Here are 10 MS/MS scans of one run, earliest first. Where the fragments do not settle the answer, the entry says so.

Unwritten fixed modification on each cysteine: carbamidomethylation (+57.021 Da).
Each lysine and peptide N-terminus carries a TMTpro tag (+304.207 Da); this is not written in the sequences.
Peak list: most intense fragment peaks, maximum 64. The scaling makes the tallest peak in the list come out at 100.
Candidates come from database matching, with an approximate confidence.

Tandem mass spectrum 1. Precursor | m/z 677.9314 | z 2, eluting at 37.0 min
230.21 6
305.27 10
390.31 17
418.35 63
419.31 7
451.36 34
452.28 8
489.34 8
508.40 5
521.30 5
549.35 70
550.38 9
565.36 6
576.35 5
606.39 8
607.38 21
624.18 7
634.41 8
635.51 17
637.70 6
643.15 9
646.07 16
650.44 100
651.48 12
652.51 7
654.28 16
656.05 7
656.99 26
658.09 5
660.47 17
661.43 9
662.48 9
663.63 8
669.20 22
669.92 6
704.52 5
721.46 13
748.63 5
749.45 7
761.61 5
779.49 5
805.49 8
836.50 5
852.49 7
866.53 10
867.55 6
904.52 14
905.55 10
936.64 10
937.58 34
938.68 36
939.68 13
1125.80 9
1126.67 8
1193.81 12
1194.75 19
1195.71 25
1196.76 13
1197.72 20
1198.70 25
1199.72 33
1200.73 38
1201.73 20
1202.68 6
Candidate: IASQLSK [low]
Labelled peaks: 390.31 = a1 or y4²⁺, 418.35 = b1, 419.31 = b1 iso1, 451.36 = y1, 452.28 = y1 iso1, 489.34 = b2, 521.30 = y2-NH3, 576.35 = b3, 634.41 = y3-NH3, 669.20 = precursor-H2O²⁺, 704.52 = b4, 761.61 = y4-H2O, 779.49 = y4, 866.53 = y5, 867.55 = y5 iso1, 904.52 = b6, 905.55 = b6 iso1, 937.58 = y6

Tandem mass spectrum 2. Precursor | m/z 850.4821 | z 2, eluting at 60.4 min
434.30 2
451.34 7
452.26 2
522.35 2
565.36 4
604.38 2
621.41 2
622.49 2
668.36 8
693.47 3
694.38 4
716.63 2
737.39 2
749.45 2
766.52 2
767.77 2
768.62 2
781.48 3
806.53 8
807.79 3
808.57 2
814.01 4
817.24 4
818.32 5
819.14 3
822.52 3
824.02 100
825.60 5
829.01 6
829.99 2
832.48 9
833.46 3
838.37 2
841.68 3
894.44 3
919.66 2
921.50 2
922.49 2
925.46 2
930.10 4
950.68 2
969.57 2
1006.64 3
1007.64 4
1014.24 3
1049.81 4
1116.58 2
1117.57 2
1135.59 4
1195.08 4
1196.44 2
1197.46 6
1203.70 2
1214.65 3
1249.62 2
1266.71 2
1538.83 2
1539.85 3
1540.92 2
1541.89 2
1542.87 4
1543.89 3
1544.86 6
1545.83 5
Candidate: EMESILQNK [high]
Labelled peaks: 451.34 = y1, 452.26 = y1 iso1, 693.47 = y3, 694.38 = b3, 781.48 = b4, 806.53 = y4, 841.68 = precursor-H2O²⁺, 894.44 = b5, 919.66 = y5, 1006.64 = y6, 1007.64 = b6, 1266.71 = y8

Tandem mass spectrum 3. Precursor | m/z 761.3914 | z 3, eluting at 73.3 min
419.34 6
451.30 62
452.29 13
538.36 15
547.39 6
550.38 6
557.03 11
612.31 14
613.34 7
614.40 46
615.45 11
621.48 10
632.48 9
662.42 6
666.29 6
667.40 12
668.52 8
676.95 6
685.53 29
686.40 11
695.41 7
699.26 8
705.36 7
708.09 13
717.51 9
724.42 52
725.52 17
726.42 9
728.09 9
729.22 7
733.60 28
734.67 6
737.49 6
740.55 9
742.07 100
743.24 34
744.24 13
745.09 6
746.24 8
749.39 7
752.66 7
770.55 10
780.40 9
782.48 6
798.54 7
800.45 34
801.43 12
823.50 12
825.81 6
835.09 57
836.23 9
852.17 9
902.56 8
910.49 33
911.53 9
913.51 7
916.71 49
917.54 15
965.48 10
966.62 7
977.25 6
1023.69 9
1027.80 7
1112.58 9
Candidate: not identified

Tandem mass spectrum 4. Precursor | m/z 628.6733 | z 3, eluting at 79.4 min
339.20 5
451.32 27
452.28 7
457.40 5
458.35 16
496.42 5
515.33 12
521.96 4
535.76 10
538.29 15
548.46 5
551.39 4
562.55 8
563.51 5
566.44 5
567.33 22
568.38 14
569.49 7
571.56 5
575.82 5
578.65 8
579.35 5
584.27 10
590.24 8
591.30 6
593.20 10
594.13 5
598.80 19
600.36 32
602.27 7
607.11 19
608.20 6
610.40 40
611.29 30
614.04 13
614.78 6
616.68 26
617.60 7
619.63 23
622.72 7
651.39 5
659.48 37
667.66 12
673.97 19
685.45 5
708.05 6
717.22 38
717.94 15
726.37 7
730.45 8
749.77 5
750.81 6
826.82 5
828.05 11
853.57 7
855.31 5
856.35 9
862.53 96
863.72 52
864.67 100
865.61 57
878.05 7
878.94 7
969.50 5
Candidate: FQDFEVEFSK [high]
Labelled peaks: 451.32 = y1, 457.40 = y5²⁺, 521.96 = y6²⁺, 535.76 = b6²⁺, 538.29 = y2, 600.36 = b7²⁺, 673.97 = b8²⁺, 685.45 = y3, 717.22 = y9²⁺ or b9²⁺

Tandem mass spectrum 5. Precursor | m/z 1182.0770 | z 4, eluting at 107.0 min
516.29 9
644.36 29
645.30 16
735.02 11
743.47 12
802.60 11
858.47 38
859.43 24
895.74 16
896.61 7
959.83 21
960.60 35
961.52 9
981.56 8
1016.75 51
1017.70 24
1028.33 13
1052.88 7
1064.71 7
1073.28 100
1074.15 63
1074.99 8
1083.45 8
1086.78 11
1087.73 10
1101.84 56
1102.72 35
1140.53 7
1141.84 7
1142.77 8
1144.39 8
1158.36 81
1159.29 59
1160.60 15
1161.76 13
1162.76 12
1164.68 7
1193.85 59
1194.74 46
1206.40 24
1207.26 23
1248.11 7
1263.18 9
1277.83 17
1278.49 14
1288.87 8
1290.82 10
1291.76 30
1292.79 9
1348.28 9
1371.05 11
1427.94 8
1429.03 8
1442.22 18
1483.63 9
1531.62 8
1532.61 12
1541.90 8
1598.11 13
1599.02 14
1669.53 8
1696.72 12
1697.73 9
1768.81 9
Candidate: no confident match

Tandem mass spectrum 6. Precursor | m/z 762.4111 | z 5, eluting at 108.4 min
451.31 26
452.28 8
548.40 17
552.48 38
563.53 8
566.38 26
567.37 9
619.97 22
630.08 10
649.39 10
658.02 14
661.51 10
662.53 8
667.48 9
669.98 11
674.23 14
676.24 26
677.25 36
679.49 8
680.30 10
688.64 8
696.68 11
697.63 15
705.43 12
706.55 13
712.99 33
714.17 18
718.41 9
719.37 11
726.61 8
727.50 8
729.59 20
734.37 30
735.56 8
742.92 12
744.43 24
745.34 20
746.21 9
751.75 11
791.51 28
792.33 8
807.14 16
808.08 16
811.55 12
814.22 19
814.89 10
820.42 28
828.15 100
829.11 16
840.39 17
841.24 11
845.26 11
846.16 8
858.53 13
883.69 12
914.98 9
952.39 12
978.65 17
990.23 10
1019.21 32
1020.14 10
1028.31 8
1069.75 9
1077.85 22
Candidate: no peptide assigned

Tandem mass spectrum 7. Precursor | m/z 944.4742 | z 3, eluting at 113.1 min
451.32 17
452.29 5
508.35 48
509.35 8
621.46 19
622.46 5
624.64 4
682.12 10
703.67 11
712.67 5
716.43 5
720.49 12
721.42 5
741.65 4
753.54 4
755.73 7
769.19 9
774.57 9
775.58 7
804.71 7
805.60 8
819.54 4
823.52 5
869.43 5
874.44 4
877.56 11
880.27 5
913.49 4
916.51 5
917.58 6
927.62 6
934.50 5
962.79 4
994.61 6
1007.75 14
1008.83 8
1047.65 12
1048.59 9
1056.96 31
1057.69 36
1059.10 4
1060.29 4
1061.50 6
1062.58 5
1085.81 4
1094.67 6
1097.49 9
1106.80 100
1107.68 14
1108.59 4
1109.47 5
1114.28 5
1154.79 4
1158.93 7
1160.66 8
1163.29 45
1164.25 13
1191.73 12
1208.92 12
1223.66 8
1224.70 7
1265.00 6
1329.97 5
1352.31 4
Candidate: unidentified

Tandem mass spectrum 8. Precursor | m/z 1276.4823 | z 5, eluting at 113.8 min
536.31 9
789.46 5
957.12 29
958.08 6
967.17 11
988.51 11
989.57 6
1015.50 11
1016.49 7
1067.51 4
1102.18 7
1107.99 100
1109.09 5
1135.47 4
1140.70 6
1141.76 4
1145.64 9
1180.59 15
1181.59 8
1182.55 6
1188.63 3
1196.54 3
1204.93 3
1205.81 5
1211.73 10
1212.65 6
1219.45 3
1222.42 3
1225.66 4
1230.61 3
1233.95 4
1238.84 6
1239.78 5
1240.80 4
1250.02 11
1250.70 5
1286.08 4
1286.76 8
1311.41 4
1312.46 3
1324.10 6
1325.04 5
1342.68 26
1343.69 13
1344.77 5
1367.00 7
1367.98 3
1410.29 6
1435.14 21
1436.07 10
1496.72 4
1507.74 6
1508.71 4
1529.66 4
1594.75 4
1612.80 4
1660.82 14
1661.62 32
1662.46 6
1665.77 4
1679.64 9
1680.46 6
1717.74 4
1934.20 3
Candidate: no peptide assigned

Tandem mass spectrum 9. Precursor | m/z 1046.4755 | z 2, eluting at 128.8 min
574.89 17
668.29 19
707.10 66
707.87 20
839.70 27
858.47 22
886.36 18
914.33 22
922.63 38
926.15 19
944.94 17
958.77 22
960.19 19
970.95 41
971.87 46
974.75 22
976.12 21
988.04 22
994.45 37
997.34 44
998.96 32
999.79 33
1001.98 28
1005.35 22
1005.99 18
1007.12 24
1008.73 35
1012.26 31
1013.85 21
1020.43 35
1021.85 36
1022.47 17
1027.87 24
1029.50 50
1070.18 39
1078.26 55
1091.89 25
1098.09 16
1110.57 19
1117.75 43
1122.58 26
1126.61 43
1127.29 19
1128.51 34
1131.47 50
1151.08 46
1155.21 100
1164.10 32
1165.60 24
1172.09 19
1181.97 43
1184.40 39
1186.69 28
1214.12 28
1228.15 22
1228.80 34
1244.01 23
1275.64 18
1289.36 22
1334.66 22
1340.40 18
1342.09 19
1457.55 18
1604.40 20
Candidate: none found

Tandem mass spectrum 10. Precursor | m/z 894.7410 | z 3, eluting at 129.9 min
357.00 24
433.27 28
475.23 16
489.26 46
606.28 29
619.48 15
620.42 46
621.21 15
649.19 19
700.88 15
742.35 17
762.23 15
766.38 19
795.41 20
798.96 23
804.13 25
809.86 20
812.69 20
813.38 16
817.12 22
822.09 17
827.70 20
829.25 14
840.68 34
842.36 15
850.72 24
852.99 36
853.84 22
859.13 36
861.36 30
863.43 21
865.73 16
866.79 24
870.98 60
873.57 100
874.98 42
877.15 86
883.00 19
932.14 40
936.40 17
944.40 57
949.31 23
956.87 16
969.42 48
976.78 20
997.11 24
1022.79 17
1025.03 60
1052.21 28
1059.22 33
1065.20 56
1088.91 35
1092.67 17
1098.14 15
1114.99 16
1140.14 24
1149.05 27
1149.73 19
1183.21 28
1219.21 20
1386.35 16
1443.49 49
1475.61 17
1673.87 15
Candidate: no peptide assigned

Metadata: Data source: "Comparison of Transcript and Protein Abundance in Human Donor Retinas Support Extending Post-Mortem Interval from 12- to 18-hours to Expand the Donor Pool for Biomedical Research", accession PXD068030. The sample originates from Homo sapiens. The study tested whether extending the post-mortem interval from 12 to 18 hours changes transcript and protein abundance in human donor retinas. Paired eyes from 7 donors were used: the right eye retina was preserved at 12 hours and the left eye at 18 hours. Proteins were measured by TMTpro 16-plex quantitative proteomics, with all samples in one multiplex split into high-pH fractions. The digesting enzyme was trypsin. Tandem mass spectra were obtained on Orbitrap Eclipse by means of CID fragmentation. Low-resolution MS/MS; allow 0.5 m/z on fragment masses.